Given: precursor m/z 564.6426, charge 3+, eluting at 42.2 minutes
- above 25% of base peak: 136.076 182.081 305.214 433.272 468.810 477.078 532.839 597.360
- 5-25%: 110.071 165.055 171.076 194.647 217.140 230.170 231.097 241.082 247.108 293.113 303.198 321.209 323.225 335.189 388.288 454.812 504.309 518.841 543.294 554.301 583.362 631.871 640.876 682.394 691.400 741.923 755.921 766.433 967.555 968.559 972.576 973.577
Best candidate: [+304.2071]-QAK[+304.2071]QESTEY
How sure: 99%
Lower-ranked matches: -
Precursor mass error: +2.2 ppm
Intensity explained: 57%
Backbone bonds with an ion: 8 of 8
Protein: Vimentin (VIM, P08670)
Position in protein: 311-319
Observed mass: 1690.906 Da
Specificity: one end was not made by the enzyme
Peak assignments:
y1: 182.081
b1: 433.272
b2: 504.309
b3²⁺: 468.810
b4²⁺: 532.839
b5²⁺: 597.360
b6²⁺: 640.876
b7²⁺: 691.400
b8²⁺: 755.921
y2-H2O: 293.113
b6-H2O²⁺: 631.871
b7-H2O²⁺: 682.394
internal TE: 231.097
imm. Y: 136.076
cleaved tag: 305.214

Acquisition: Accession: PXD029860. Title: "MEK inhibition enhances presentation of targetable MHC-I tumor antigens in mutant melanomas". organism=Homo sapiens. Sample details: strain: SK-MEL-2; material: melanoma cells. The enzyme used for digestion was trypsin. Which instrument and fragmentation? Orbitrap Exploris 480 and HCD.